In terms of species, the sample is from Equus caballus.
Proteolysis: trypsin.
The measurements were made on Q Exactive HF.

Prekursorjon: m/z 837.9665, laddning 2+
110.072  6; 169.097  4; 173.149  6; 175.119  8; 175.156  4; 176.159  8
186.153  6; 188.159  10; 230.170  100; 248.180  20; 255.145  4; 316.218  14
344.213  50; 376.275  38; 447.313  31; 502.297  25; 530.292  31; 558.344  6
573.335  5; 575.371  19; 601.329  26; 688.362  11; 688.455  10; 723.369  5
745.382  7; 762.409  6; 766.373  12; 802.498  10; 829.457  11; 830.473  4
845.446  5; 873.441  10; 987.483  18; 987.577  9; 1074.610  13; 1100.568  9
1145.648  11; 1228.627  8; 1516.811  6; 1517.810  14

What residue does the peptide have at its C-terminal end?
Lysine, symbol K.

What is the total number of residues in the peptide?
Length: 11 residues.

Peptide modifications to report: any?
Yes (a TMT 6/10/11-plex tag on the N-terminus and a TMT 6/10/11-plex tag on K11).

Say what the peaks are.
y1 +K(+229.16) 376.275
y2 +A 447.313
y3 +Q 575.371
y4 +L 688.455
y5 +N 802.498
y7 +GQ 987.577
y8 +S 1074.610
y9 +A 1145.648
b1 +(+229.16)-N 344.213
b2 +W 530.292
b3 +A 601.329
b4 +S 688.362
b5 +G 745.382
b6 +Q 873.441
b7 +N 987.483
b8 +L 1100.568
b9 +Q 1228.627
y3-NH3 558.344
a1 316.218
a2 502.297
a6 845.446
p-NH3^2 829.457
tag ion 230.170

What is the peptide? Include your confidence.
(+229.16)-NWASGQNLQAK(+229.16)
Estimated confidence: 0.99
Not ruled out: none

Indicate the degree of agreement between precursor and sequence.
Error -4.2 ppm vs. calculated m/z 837.9700.